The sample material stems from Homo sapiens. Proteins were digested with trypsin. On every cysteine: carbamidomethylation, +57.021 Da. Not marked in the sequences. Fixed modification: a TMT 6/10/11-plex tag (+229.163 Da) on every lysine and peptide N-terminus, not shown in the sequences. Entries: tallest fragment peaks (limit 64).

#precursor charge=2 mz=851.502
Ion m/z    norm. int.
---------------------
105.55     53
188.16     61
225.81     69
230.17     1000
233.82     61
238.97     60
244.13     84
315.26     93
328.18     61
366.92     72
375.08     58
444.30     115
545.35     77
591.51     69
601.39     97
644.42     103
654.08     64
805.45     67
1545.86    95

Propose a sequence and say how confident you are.
LTTVCPTVKPQ
P(correct): 0.99

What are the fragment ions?
- 244.13: y2
- 601.39: y3
- 444.30: b2
- 545.35: b3
- 644.42: b4
- 315.26: a1
- 230.17: tag ion

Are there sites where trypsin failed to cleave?
No missed sites.

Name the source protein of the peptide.
Tyrosine-protein kinase Yes (YES1, P07947), residues 251 to 261.

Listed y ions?
y2 and y3.